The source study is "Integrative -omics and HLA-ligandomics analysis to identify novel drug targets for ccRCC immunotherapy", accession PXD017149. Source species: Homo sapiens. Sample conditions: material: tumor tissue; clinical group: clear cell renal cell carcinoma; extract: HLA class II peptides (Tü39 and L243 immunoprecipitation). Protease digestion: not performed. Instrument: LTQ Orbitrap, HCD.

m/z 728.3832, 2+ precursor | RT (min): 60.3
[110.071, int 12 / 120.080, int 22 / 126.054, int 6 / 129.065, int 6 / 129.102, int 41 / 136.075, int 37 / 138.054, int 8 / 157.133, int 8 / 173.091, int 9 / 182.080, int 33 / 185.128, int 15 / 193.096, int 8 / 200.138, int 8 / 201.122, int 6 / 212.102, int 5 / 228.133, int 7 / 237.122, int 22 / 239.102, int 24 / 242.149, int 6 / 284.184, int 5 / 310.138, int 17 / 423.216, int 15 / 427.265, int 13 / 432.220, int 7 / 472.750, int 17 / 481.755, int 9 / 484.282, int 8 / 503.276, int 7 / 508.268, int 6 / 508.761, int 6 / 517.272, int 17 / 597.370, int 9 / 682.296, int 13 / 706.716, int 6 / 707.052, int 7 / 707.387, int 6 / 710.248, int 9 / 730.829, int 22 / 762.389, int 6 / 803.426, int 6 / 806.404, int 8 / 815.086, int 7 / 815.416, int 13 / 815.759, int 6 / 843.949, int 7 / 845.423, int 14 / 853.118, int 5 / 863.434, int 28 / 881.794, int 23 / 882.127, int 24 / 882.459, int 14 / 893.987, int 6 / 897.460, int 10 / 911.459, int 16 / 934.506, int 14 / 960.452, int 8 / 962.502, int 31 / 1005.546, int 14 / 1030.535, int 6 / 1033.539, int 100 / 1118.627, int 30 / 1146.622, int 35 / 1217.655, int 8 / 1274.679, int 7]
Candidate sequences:
1) NLQRSYTVAIAGY - 99%
Calculated monoisotopic mass: 1454.7518 Da; Precursor error: +0.0 ppm; Bond coverage: 8 of 12; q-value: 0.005; Observed mass: 1454.752 Da; Order not shown by the fragments: N1-L2, Q3-Y6
Assignments: 182.08 -> y1, 239.10 -> y2, 310.14 -> y3, 228.13 -> b2, 762.39 -> b6, 863.43 -> b7, 432.22 -> b7++, 962.50 -> b8, 481.76 -> b8++, 1033.54 -> b9, 517.27 -> b9++, 1146.62 -> b10, 1217.66 -> b11, 1274.68 -> b12, 845.42 -> b7-H2O, 472.75 -> b8-H2O++, 508.27 -> b9-H2O++, 508.76 -> b9-NH3++, 200.14 -> a2, 934.51 -> a8, 1005.55 -> a9, 1118.63 -> a10, 129.07 -> int. AG, 157.13 -> int. AI-CO, 185.13 -> int. AI, 201.12 -> int. TV, 242.15 -> int. LQ, 136.08 -> imm Y